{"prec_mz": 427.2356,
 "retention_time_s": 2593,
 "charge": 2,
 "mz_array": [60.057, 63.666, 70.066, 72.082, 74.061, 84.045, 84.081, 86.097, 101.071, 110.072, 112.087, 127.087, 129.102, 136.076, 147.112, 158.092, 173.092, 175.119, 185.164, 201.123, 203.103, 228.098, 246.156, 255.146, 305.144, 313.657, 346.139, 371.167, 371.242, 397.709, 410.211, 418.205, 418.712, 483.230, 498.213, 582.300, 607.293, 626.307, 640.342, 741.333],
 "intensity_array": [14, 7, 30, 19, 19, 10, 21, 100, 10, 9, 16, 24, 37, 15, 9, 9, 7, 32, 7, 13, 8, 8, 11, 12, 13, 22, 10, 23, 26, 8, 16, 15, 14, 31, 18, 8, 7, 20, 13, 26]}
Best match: [Carbamidomethyl]-RPGDVPR, probability 0.80; or none of these, probability 0.20
Measured neutral mass: 852.457 Da
Peak identities:
mz,ion
70.066,imm P
72.082,imm V
112.087,imm R-NH3
158.092,y1-NH3
175.119,y1
255.146,y2-NH3
371.242,y3
483.230,b4
582.300,b5
640.342,y6

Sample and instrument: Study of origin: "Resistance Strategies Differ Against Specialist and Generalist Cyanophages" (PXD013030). Sample details: organism: Synechococcus; treatment: cyanophage infection. Protease used: trypsin. MS/MS on Q Exactive, fragmentation by HCD.